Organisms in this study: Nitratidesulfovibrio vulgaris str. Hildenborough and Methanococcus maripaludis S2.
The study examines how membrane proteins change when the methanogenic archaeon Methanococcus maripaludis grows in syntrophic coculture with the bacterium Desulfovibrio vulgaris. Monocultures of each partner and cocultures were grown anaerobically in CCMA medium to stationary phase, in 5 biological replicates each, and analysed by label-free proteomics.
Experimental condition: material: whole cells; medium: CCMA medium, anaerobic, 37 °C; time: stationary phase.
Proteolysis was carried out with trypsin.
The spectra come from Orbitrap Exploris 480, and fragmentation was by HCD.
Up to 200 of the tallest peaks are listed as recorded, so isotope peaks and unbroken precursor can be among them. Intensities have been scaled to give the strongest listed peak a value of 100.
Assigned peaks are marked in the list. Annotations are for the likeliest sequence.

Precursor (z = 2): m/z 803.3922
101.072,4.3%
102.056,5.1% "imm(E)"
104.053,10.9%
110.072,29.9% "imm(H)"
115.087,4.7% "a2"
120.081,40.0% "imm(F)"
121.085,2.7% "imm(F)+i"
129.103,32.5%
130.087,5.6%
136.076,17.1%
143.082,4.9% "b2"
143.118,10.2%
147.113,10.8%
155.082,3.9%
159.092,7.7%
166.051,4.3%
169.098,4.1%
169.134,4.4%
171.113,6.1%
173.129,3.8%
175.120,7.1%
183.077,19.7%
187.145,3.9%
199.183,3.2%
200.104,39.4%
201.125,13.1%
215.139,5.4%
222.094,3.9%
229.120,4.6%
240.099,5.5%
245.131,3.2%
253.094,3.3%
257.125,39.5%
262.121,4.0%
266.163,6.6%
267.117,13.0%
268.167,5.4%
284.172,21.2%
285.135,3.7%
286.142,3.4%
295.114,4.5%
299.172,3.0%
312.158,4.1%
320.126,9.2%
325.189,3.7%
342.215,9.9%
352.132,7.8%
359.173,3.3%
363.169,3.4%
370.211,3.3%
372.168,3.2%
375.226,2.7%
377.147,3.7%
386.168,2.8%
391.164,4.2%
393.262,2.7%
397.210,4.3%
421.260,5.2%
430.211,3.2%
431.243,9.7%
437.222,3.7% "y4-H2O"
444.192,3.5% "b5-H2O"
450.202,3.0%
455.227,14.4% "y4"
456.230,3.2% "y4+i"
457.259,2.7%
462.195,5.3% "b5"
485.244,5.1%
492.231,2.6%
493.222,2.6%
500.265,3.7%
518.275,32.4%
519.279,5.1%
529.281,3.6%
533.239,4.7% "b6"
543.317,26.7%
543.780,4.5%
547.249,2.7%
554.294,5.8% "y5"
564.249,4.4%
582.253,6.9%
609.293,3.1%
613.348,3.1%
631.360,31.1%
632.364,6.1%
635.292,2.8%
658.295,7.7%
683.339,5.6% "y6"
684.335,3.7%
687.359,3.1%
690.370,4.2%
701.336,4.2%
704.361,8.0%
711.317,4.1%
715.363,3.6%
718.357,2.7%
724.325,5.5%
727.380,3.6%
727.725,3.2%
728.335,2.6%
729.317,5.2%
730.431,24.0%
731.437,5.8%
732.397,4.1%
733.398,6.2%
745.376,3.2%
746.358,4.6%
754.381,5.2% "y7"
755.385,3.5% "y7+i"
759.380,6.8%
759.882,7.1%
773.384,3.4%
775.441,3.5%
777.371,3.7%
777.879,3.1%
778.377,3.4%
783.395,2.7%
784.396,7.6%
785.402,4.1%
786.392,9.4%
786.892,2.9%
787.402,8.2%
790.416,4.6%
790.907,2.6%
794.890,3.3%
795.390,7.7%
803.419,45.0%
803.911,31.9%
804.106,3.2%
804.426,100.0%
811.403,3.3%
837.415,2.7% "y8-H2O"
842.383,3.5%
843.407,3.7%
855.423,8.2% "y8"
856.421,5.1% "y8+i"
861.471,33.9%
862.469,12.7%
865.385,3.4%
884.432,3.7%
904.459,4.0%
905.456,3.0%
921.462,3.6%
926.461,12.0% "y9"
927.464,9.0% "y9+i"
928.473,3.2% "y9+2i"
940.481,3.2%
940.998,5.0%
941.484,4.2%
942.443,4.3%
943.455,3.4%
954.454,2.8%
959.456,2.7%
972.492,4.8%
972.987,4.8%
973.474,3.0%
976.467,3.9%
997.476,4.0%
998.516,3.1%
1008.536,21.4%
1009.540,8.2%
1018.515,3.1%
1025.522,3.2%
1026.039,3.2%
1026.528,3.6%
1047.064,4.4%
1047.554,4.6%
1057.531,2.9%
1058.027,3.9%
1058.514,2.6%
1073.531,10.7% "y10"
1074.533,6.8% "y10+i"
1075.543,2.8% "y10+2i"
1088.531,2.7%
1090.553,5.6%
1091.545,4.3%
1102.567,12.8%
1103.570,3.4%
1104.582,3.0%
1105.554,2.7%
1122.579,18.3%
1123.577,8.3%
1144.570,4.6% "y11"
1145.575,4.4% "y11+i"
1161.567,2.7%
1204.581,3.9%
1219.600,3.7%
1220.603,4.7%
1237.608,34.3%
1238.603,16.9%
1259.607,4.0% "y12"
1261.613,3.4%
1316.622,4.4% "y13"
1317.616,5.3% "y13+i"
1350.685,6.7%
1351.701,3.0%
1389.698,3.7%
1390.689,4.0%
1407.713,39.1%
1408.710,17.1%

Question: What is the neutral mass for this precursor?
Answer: Mass (neutral) 1604.770 Da, computed as (m/z − 1.00728) × 2.

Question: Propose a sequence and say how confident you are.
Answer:
1. AAFGDAFATAEVHDAL [0.90]
Likely co-fragmented peptide: AQGLDNFMVLSFHK (2+), giving y1 147.113, b2 200.104, b3 257.125, y2 284.172, b4 370.211, y3 431.243, y4 518.275, y5 631.360, y6 730.431, y7 861.471, y8 1008.536, y9 1122.579, y10 1237.608, y11 1350.685, y12 1407.713